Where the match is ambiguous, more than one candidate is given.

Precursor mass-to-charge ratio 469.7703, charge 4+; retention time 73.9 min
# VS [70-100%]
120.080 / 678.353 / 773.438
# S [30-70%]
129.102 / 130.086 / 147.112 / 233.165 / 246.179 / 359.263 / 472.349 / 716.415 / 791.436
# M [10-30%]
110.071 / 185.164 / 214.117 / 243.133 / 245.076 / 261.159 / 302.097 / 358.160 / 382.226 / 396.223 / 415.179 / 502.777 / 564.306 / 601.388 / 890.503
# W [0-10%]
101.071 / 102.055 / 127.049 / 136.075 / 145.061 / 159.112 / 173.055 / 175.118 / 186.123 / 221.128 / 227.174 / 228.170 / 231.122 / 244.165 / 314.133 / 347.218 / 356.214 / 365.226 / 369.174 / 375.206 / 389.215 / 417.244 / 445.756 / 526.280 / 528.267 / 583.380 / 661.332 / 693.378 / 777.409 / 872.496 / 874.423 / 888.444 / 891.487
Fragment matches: 147.112 y(1), 246.179 y(2), 359.263 y(3), 472.349 y(4), 601.388 y(5), 716.415 y(6), 773.438 y(7), 872.496 y(8), 228.170 b(2), 365.226 b(3), 678.353 b(6), 791.436 b(7), 396.223 b(7)(2+), 890.503 b(8), 445.756 b(8)(2+), 502.777 b(9)(2+), 129.102 y(1)-H2O, 130.086 y(1)-NH3, 583.380 y(5)-H2O, 347.218 b(3)-H2O, 661.332 b(6)-NH3, 145.061 internal-GD-CO, 173.055 internal-GD, 186.123 internal-VN-CO, 214.117 internal-VN, 227.174 internal-IL, 243.133 internal-EI, 245.076 internal-DE, 302.097 internal-GDE, 314.133 internal-PSE, 356.214 internal-EIL, 358.160 internal-DEI, 415.179 internal-GDEI, 526.280 internal-PSEIV, 102.055 immonium E, 110.071 immonium H
Potential peptides: {"VKHPSEIVNVGDEILVK": "99%"}
Precursor error: +2.9 ppm
Share of listed intensity explained: 71%
Species: Vibrio cholerae
Neutral mass: 1875.052 Da
Residues whose order the peaks leave open: V1-K2, P4-E6

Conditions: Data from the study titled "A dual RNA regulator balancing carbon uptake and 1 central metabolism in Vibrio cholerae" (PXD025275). Sample source (organism): Vibrio cholerae O1 biovar El Tor str. N16961. Recorded for this sample: material: cell lysate immunoprecipitate; genotype: wild type with SPA-tagged vcdP over-expression plasmid; treatment: anti-FLAG pull-down; medium: LB; time: mid-log phase. Digestion: trypsin. Tandem mass spectra were obtained on Q Exactive Plus by means of HCD fragmentation.